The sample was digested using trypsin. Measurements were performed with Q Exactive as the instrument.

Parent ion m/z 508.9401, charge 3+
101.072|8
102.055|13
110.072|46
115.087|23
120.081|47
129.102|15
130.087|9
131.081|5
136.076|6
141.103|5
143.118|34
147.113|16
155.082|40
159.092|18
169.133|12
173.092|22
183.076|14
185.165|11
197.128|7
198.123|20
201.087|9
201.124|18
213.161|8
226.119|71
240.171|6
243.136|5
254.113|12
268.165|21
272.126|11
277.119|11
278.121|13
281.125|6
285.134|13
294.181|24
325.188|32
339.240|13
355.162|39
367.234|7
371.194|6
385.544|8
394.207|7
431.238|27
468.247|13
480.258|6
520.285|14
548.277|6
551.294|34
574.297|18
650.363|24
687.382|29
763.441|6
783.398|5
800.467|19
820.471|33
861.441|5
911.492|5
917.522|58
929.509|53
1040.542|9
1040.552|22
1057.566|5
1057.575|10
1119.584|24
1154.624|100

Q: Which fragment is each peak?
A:
  101.072 imm(Q)
  102.055 a1
  110.072 imm(H)
  120.081 imm(F)
  129.102 y1-H2O
  130.087 y1-NH3
  147.113 y1
  169.133 int VP-CO
  173.092 a2
  183.076 b2-H2O
  197.128 int VP
  198.123 int PQ-CO
  201.087 b2
  226.119 int PQ
  243.136 int EI
  254.113 b3-H2O
  268.165 int AVP
  272.126 b3
  281.125 int E[+14.0157]H
  285.134 int HF
  294.181 y2
  325.188 int VPQ
  355.162 int PQE
  371.194 b4
  394.207 int IE[+14.0157]H
  431.238 y3
  468.247 b5
  520.285 y8-H2O 2+
  574.297 y4
  687.382 y5
  800.467 y6
  911.492 y7-H2O
  929.509 y7
  1040.542 y8-NH3
  1057.566 y8
  1154.624 y9

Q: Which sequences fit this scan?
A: EAAVPQEIIE[+14.0157]HFK
Confidence: good, 90%
Next best: none found

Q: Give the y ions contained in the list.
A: y1, y2, y3, y4, y5, y6, y7, y8 and y9.

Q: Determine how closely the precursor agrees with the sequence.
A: Using the theoretical m/z of 508.9401, one obtains an error of +0.1 ppm.

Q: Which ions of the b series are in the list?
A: b2, b3, b4 and b5.